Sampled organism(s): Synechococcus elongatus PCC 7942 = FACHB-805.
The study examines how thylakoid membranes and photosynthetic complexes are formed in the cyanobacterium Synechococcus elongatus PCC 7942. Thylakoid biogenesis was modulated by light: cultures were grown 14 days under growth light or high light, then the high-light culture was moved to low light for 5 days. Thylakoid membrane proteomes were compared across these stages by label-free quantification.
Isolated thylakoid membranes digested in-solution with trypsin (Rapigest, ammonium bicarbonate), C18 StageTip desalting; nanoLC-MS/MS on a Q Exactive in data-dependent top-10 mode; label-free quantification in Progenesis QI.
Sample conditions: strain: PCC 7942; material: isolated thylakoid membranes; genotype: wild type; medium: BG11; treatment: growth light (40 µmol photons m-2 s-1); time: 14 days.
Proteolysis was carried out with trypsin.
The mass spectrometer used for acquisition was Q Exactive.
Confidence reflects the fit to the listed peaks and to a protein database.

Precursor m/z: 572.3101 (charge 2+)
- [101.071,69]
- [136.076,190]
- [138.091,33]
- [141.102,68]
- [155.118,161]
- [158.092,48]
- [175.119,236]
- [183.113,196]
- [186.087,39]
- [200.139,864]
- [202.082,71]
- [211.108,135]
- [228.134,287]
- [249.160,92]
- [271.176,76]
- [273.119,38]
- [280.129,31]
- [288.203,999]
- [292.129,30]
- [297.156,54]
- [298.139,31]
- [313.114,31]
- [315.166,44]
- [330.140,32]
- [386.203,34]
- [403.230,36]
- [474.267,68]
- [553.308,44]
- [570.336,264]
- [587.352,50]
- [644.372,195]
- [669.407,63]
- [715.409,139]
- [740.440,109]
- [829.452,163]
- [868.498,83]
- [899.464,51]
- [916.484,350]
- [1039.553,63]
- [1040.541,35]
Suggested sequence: NLSNAGIADIR (0.99)
Modified residues: none
Molecular formula: C47H82N16O17
Intensity explained: 72%
From protein: Small ribosomal subunit protein uS3 (rpsC, Q31L13)
Protein's organism: Synechococcus elongatus
Stretches of unproven order: N1-L2
Peak annotations:
- [101.071,69] none
- [136.076,190] none
- [138.091,33] none
- [141.102,68] none
- [155.118,161] none
- [158.092,48] y1-NH3
- [175.119,236] y1
- [183.113,196] none
- [186.087,39] internal NA
- [200.139,864] a2
- [202.082,71] internal SN
- [211.108,135] b2-NH3
- [228.134,287] b2
- [249.160,92] none
- [271.176,76] y2-NH3
- [273.119,38] internal SNA
- [280.129,31] none
- [288.203,999] y2
- [292.129,30] none
- [297.156,54] b3-H2O
- [298.139,31] b3-NH3
- [313.114,31] none
- [315.166,44] b3
- [330.140,32] internal SNAG
- [386.203,34] y3-NH3
- [403.230,36] y3
- [474.267,68] y4
- [553.308,44] none
- [570.336,264] none
- [587.352,50] y5
- [644.372,195] y6
- [669.407,63] none
- [715.409,139] y7
- [740.440,109] none
- [829.452,163] y8
- [868.498,83] none
- [899.464,51] y9-NH3
- [916.484,350] y9
- [1039.553,63] none
- [1040.541,35] none
Apparently also in the isolation window: LYQAVPANLR (2+), giving y5 570.336, y6 669.407, y7 740.440, y8 868.498